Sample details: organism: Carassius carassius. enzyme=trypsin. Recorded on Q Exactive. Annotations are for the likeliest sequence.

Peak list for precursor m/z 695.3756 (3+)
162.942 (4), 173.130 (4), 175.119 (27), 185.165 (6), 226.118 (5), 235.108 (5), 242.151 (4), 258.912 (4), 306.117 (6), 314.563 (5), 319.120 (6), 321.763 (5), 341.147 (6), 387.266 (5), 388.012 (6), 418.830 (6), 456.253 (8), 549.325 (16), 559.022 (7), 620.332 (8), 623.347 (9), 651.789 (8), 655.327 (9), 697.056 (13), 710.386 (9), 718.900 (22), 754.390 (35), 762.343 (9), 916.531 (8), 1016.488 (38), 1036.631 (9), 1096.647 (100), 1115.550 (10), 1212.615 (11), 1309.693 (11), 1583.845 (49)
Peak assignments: 175.119: y1; 387.266: y3; 1096.647: y9; 718.900: y13++; 1583.845: y14; 710.386: y13-NH3++; 226.118: int(PGA); 341.147: int(PGAD)
Best hit: GSIKDFPGADPLRDVEVLR
Confidence in the match: 0.90
PTMs: none | Calculated mass: 2083.1062 Da | Mass error: -0.6 ppm | Share of listed intensity explained: 45% | Bonds covered: 5 of 18